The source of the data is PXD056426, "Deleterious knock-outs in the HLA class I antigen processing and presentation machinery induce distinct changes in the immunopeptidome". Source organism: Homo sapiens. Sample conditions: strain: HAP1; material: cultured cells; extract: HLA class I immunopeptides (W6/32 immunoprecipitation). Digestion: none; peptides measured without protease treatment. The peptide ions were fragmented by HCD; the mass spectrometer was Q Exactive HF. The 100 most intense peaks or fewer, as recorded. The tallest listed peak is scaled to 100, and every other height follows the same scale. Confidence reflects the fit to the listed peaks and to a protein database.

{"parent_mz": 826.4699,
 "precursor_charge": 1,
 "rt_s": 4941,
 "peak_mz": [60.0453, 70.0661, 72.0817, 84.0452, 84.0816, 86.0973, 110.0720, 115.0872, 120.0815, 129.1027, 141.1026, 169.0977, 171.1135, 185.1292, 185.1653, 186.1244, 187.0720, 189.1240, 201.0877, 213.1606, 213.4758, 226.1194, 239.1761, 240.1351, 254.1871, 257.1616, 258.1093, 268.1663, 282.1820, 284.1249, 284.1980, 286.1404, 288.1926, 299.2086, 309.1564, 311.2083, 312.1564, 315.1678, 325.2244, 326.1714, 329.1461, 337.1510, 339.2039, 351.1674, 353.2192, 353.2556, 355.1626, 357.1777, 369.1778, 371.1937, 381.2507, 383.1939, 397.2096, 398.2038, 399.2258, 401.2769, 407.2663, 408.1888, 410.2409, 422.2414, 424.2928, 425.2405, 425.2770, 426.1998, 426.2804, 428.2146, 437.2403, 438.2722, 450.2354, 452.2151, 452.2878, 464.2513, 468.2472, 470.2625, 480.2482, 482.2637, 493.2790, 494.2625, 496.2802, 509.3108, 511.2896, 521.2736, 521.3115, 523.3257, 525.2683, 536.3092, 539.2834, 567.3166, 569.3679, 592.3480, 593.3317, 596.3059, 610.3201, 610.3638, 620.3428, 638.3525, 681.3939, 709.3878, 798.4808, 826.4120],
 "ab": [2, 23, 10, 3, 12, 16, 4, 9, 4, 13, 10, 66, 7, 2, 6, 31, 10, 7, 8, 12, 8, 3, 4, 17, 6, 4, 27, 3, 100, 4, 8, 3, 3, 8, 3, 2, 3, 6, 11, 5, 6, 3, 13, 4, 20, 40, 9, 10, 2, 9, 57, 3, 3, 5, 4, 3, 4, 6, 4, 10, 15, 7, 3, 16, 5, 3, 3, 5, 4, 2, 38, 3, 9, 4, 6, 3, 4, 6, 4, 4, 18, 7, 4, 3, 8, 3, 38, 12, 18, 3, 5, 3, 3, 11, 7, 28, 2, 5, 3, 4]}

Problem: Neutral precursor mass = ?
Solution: By the relation M = (m/z − 1.00728) × 1, M is 825.463 Da.

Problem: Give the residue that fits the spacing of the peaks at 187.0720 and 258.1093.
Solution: The distance between the peaks is 71.0373, which fits the residue mass of alanine (A), 71.0371.

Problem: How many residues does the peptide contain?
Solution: 9 residues.

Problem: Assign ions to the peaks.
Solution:
* 189.1240 = y2 +AV
* 288.1926 = y3 +V
* 401.2769 = y4 +L
* 569.3679 = y6 +PA
* 187.0720 = b2 +GE
* 258.1093 = b3 +A
* 355.1626 = b4 +P
* 426.1998 = b5 +A
* 539.2834 = b6 +L
* 638.3525 = b7 +V
* 709.3878 = b8 +A
* 171.1135 = y2-18
* 337.1510 = b4-18
* 408.1888 = b5-18
* 521.2736 = b6-18
* 620.3428 = b7-18
* 398.2038 = a5
* 511.2896 = a6
* 681.3939 = a8
* 240.1351 = internal APA
* 282.1820 = internal PAL
* 284.1980 = internal ALV
* 353.2192 = internal APAL
* 369.1778 = internal EAPA
* 381.2507 = internal PALV
* 452.2878 = internal PALVA
* 70.0661 = imm. P
* 72.0817 = imm. V
* 84.0452 = imm. E-18
* 86.0973 = imm. L/I

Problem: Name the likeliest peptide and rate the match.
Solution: {"GEAPALVAV": "99%"}